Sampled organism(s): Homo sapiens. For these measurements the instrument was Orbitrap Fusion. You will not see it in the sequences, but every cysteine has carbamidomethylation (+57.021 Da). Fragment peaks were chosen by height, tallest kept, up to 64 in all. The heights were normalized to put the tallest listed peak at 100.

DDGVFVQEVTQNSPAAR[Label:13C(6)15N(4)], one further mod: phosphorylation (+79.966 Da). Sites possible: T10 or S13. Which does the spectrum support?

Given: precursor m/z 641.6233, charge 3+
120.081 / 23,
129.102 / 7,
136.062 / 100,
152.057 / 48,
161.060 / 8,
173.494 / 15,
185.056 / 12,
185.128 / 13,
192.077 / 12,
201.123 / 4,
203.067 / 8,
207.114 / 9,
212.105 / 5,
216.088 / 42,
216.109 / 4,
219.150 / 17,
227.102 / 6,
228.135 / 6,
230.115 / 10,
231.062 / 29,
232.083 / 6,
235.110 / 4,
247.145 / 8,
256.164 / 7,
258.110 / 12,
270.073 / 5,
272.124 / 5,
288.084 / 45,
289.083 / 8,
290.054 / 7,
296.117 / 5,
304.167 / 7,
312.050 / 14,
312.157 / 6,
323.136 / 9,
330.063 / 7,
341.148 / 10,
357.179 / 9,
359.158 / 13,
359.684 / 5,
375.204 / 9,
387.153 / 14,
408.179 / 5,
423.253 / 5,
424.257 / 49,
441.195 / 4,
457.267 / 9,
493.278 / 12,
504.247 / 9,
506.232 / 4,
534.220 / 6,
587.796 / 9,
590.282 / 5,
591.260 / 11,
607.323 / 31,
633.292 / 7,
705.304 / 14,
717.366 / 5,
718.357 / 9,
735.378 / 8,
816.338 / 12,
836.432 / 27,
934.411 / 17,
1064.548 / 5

Site: S13. Peptide: DDGVFVQEVTQNS[Phospho]PAAR[Label:13C(6)15N(4)]. On the basis of y5 at 591.260 and y6 at 705.304, the site that fits is S13, not T10.

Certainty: 99%
Peaks accounted for: imm F at 120.081; y1 at 185.128; internal VT at 201.123; a2 at 203.067; internal TQ-H2O at 212.105; internal VQ at 228.135; internal TQ at 230.115; b2 at 231.062; y5-H3PO4(2+) at 247.145; y2 at 256.164; internal QE at 258.110; b3-H2O at 270.073; internal DGV at 272.124; b3 at 288.084; b3 iso1 at 289.083; y6-H3PO4(2+) at 304.167; internal VQE at 357.179; a4 at 359.158; internal FVQ at 375.204; b4 at 387.153; y7-H2O(2+) at 408.179; y4 at 424.257; y5-H3PO4 at 493.278; internal FVQE at 504.247; a5 at 506.232; b5 at 534.220; y5 at 591.260; y6-H3PO4 at 607.323; b6 at 633.292; y6 at 705.304; y7-H3PO4 at 735.378; y7-NH3 at 816.338; y8-H3PO4 at 836.432; y8 at 934.411; y10-H3PO4 at 1064.548